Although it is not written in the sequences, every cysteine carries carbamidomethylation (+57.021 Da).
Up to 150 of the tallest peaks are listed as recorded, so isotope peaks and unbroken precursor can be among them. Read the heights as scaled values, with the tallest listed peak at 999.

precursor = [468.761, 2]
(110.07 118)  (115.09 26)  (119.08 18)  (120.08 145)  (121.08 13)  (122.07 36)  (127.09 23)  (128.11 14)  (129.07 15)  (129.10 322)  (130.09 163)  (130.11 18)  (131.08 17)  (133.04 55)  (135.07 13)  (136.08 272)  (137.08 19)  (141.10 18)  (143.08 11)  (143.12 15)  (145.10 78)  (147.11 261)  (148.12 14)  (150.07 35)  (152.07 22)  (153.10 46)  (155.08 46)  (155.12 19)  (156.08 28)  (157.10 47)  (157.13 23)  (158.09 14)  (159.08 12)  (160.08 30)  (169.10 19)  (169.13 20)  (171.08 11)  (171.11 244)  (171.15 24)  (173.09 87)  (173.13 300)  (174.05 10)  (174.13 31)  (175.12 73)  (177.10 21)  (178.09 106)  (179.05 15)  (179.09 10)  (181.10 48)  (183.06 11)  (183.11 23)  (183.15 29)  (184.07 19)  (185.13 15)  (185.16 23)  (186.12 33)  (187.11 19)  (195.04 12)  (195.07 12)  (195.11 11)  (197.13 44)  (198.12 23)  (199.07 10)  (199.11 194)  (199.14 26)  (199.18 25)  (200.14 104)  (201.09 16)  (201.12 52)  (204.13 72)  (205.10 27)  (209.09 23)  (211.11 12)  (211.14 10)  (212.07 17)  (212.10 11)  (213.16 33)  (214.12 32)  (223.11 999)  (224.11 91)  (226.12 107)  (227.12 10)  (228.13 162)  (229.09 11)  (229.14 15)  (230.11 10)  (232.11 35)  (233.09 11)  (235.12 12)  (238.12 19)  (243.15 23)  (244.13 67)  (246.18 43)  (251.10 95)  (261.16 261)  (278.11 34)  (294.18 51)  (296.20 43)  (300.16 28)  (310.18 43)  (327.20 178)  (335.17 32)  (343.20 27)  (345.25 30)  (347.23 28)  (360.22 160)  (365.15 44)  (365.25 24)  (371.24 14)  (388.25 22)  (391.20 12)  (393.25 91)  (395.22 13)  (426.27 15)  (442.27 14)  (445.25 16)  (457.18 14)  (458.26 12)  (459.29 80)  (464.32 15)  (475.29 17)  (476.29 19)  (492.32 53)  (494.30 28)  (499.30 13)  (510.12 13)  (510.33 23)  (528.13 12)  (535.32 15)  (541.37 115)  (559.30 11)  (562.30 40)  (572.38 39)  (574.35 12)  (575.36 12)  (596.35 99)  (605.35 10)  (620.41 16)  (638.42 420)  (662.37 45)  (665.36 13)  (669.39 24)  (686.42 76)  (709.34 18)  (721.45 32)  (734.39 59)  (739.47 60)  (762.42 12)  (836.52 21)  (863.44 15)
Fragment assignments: 147.11 [y1], 261.16 [y2], 360.22 [y3], 459.29 [y4], 572.38 [y5], 686.42 [y6], 251.10 [b2], 365.15 [b3], 129.10 [y1-18], 130.09 [y1-17], 243.15 [y2-18], 244.13 [y2-17], 343.20 [y3-17], 442.27 [y4-17], 669.39 [y6-17], 233.09 [b2-18], 223.11 [a2], 327.20 [internal-NLV], 391.20 [internal-YNL], 426.27 [internal-NLVV], 136.08 [immonium Y], 130.11 [y1-18+i], 137.08 [immonium Y+i], 148.12 [y1+i], 224.11 [a2+i]
Match: SYNLVVNK
Est. probability: 99%
Formula: C42H69N11O13
Calculated monoisotopic mass: 935.5076 Da
Explained intensity: 40%
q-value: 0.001

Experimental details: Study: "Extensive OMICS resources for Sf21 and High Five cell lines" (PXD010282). The study covers Spodoptera frugiperda and Trichoplusia ni. The sample: strain: Sf21; material: cells; extract: tryptic peptides, high pH reversed-phase prefractionated; method: MaxQuant Andromeda peak list, HCD FTMS. The enzyme used for digestion was trypsin. Processing: isotope clusters collapsed and converted to charge 1; other peaks left as measured.